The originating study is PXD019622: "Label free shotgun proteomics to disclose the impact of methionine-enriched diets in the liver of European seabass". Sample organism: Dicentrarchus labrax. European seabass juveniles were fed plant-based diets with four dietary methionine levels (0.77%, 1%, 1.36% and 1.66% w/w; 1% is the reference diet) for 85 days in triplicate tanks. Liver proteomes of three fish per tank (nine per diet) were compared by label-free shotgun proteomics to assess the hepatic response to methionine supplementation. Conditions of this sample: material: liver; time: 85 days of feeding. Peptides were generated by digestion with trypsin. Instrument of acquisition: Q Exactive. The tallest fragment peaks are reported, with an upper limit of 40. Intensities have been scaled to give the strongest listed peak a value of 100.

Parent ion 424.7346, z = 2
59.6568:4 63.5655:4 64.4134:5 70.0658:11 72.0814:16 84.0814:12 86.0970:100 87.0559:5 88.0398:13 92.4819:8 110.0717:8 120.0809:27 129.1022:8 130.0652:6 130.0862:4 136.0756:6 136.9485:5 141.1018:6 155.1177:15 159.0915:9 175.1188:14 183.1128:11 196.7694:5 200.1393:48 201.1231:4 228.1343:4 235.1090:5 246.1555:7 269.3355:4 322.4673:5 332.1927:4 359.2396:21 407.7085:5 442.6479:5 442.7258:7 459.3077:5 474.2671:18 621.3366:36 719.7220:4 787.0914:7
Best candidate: NLFDLAR
How sure: almost certain, 99%
Not ruled out: none
Protein: vesicle-fusing ATPase (vps4a, A0A8C4H7M1)
Protein positions: 218-224
Order not shown by the fragments: N1-L2
Peak identities: {"immonium L/I": 86.0970, "a1": 87.0559, "immonium D": 88.0398, "immonium F": 120.0809, "y1": 175.1188, "a2": 200.1393, "b2": 228.1343, "y2": 246.1555, "y3": 359.2396, "y4": 474.2671, "y5": 621.3366}